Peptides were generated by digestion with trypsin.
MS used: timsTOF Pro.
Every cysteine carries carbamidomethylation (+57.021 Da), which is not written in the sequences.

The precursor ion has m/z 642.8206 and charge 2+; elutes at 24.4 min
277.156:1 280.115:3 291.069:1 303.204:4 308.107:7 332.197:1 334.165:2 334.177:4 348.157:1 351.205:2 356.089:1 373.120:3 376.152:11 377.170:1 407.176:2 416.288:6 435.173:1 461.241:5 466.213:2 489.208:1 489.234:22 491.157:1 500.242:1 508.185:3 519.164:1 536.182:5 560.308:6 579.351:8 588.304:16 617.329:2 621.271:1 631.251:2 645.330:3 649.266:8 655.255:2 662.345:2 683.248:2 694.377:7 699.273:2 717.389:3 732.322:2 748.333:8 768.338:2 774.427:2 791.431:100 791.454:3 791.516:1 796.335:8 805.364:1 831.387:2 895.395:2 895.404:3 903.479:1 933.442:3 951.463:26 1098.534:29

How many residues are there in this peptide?
The peptide is 11 residues long.

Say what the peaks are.
303.204 is y3; 416.288 is y4; 579.351 is y5; 694.377 is y6; 791.431 is y7; 951.463 is y8; 1098.534 is y9; 334.177 is b3; 277.156 is internal-YL; 308.107 is internal-FC; 373.120 is internal-CPD; 376.152 is internal-PDY; 407.176 is internal-VFC; 489.234 is internal-PDYL; 536.182 is internal-CPDY; 588.304 is internal-PDYLV; 645.330 is internal-PDYLVG

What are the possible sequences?
SVFCPDYLVGK [high]

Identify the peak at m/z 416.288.
Ion: y4. m/z: 416.288. Corresponds to the last 4 residues (LVGK), charge 1+.

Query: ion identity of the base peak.
m/z 791.431 is y7: the last 7 residues (PDYLVGK), charge 1+.

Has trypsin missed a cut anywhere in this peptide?
Zero.

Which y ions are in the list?
y3, y4, y5, y6, y7, y8 and y9.